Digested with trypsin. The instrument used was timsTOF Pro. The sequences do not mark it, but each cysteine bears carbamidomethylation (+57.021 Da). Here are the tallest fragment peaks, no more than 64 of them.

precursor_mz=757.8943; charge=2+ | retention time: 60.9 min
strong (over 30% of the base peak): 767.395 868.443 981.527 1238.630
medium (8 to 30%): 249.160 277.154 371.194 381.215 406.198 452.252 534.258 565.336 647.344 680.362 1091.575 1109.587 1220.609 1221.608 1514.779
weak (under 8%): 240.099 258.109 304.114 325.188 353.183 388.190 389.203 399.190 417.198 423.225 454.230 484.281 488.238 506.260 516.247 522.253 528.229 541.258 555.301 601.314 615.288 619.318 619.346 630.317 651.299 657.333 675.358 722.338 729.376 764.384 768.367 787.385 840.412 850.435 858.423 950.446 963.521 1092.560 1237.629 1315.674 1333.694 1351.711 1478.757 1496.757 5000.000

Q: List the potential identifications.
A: YIEQITSDIAYAK, near certain, 99%

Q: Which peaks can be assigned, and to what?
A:
m/z 240.099: EQ-H2O internal
m/z 249.160: a2
m/z 258.109: EQ internal
m/z 277.154: b2
m/z 304.114: TSD internal
m/z 353.183: IEQ-H2O internal
m/z 371.194: IEQ internal
m/z 381.215: y3
m/z 388.190: b3-H2O
m/z 406.198: b3
m/z 417.198: ITSD internal
m/z 452.252: y4
m/z 484.281: IEQI internal
m/z 506.260: a4
m/z 516.247: b4-H2O
m/z 534.258: b4
m/z 555.301: y10++
m/z 565.336: y5
m/z 619.346: a5
m/z 630.317: b5-NH3
m/z 647.344: b5
m/z 680.362: y6
m/z 767.395: y7
m/z 850.435: y8-H2O
m/z 868.443: y8
m/z 950.446: b8
m/z 963.521: y9-H2O
m/z 981.527: y9
m/z 1091.575: y10-H2O
m/z 1092.560: y10-NH3
m/z 1109.587: y10
m/z 1220.609: y11-H2O
m/z 1221.608: y11-NH3
m/z 1238.630: y11
m/z 1333.694: y12-H2O
m/z 1351.711: y12
m/z 1514.779: prec

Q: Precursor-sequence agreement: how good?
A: Compared with the calculated m/z (757.8905), the error amounts to +5.0 ppm.

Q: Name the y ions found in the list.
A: y3, y4, y5, y6, y7, y8, y9, y10, y11 and y12.